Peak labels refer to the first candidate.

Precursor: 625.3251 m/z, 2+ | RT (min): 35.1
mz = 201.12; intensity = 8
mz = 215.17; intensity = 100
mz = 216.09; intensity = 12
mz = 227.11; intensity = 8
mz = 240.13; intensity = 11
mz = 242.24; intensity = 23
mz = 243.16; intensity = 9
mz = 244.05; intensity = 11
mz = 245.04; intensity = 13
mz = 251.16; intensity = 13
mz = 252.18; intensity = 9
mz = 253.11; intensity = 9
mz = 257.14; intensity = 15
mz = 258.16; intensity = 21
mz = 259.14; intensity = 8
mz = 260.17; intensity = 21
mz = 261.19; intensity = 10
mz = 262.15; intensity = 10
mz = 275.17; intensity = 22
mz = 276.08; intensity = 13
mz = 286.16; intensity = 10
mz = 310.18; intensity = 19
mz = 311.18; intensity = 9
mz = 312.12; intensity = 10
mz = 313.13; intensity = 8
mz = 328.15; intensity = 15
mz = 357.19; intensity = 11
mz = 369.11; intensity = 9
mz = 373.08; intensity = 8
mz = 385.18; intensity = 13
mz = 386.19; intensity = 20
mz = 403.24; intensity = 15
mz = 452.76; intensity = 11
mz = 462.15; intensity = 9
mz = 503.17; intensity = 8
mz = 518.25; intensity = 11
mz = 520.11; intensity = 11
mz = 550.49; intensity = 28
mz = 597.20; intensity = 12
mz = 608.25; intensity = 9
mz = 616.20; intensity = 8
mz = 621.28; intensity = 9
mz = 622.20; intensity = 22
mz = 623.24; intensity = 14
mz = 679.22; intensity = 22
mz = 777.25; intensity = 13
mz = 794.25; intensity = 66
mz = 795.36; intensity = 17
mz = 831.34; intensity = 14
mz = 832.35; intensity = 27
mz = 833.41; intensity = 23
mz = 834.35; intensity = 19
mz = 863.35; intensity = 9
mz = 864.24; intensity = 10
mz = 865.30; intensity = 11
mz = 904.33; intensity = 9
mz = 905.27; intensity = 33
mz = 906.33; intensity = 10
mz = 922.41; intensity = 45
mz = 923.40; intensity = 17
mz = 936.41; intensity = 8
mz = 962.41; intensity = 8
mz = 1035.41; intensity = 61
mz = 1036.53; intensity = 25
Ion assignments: y2 +QK 275.17, y3 +Q 403.24, y5 +EF 679.22, y6 +D 794.25, y7 +Q 922.41, y8 +L 1035.41, y8^2 518.25, b2 +TL 215.17, b3 +L 328.15, y2-H2O 257.14, y2-NH3 258.16, y3-H2O 385.18, y3-NH3 386.19, b3-H2O 310.18, parent-H2O^2 616.20, y6+i 795.36, y7+i 923.40, y8+i 1036.53
Possible identities:
1) TLLQDEFQQK | 0.99
Formula: C55H88N14O19 | Monoisotopic mass: 1248.6350 Da | Precursor error: +0.5 ppm | Share of listed intensity explained: 47% | Cleavages seen: 6 of 9 | Source protein: Probable licABCH operon regulator (licR, P46321) | Protein's organism: Bacillus subtilis | Precursor neutral mass: 1248.636 Da | Order taken from the database: T1-L2, E6-F7, Q9-K10

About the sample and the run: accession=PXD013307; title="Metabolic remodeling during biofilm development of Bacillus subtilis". This sample is of Bacillus subtilis subsp. subtilis NCIB 3610 = ATCC 6051 = DSM 10 origin. Conditions of this sample: strain: NCIB 3610; material: pellicle biofilm cells; time: 28 h. Enzyme used for proteolysis: trypsin. Fragmented using HCD. The fragment scans are low resolution (about ±0.5 m/z).